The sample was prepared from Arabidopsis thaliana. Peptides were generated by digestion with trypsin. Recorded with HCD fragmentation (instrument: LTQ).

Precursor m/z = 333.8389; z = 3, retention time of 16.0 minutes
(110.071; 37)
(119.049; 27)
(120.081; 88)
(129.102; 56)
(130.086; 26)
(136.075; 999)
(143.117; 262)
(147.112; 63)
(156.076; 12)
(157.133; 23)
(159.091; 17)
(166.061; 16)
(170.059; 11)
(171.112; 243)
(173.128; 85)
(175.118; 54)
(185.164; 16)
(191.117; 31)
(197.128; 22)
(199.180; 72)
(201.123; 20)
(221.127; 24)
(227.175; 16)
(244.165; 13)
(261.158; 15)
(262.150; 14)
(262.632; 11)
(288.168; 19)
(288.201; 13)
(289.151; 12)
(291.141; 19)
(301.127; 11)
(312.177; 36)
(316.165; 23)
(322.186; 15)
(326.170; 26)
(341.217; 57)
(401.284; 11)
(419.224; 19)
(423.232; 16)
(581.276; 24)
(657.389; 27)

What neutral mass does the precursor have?
The neutral mass is 998.495 Da, from (m/z − 1.00728) × 3.

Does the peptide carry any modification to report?
No.

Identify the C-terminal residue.
Arginine [R].

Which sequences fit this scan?
* SLAFGPDHR - 99%

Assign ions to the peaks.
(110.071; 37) [immonium H]
(119.049; 27) [none]
(120.081; 88) [immonium F]
(129.102; 56) [none]
(130.086; 26) [none]
(136.075; 999) [none]
(143.117; 262) [none]
(147.112; 63) [none]
(156.076; 12) [none]
(157.133; 23) [none]
(159.091; 17) [none]
(166.061; 16) [none]
(170.059; 11) [none]
(171.112; 243) [none]
(173.128; 85) [a2+]
(175.118; 54) [y1+]
(185.164; 16) [none]
(191.117; 31) [none]
(197.128; 22) [none]
(199.180; 72) [none]
(201.123; 20) [b2+]
(221.127; 24) [none]
(227.175; 16) [none]
(244.165; 13) [a3+]
(261.158; 15) [none]
(262.150; 14) [none]
(262.632; 11) [y4++]
(288.168; 19) [none]
(288.201; 13) [none]
(289.151; 12) [none]
(291.141; 19) [y5++]
(301.127; 11) [none]
(312.177; 36) [y2+]
(316.165; 23) [none]
(322.186; 15) [none]
(326.170; 26) [none]
(341.217; 57) [none]
(401.284; 11) [none]
(419.224; 19) [b4+]
(423.232; 16) [none]
(581.276; 24) [y5+]
(657.389; 27) [none]

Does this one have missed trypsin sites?
Zero.